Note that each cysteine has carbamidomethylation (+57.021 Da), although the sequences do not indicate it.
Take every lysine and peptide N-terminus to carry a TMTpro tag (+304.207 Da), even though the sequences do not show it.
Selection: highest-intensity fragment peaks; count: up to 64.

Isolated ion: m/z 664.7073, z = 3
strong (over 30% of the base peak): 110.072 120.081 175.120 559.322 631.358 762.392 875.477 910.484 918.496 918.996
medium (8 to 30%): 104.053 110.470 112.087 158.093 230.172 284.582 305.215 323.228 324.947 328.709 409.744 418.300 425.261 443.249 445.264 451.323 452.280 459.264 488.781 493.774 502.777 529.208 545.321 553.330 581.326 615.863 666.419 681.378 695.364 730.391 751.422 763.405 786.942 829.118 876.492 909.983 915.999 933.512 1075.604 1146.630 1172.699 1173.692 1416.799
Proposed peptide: DRGNVASLIMTGLQGR 99%
Mods: only the fixed ones
Chemical formula: C77[13C]7H147N25[15N]2O26S
Intensity explained: 40%
Bond coverage: 8 of 15
Protein: Plexin-A2 (Plxna2, P70207)
Location: 1382-1397
Taxon: Mus musculus
Order taken from the database: R2-V5, T11-G15
Fragment annotation: 175.12 y1; 762.39 y7; 559.32 b8^2; 631.36 y6; 875.48 y8; 615.86 b9^2; 1075.60 y10; 730.39 b4-17; 502.78 b7^2; 786.94 y15^2; 158.09 y1-17; 1146.63 y11; 459.26 b6^2; 681.38 b10^2; 305.22 whole tag; 751.42 b12-18^2; 112.09 imm R-17; 493.77 b7-18^2; 104.05 imm M

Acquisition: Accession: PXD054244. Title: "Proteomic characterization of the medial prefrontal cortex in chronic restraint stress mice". Organism of origin: Mus musculus. Recorded for this sample: material: medial prefrontal cortex. Enzymatic digestion was performed using trypsin. The data come from Orbitrap Fusion Lumos.